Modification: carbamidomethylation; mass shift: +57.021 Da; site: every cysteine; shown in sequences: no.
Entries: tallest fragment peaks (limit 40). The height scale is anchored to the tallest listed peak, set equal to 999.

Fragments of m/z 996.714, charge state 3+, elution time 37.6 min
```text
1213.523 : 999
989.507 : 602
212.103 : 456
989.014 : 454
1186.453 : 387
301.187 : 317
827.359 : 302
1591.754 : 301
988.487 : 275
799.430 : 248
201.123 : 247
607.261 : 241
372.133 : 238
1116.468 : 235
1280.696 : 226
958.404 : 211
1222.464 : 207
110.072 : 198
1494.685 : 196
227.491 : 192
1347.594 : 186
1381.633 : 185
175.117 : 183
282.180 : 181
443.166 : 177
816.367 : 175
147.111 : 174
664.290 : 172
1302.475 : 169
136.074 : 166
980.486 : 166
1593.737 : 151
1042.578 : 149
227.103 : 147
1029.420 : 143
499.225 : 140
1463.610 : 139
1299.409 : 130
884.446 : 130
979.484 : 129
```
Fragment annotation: y1 147.111, y5 664.290, y6 827.359, y7 958.404, y8 1029.420, y9 1116.468, y10 1213.523, y10^2 607.261, y12 1463.610, y19^2 1186.453, b11 1299.409, int PNC 372.133, int PNCA 443.166, imm. Y 136.074
Match: SSPNCAPECNCPESYPSAMYCDELK and a sodium ion in place of a proton (+21.982 Da), position not fixed by the fragments
P(correct): 40%

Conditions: organism=Bos taurus. Conditions of this sample: strain: Holstein; material: rumen epithelium. Proteins were digested with trypsin. Instrument: Q Exactive HF; fragmentation: HCD.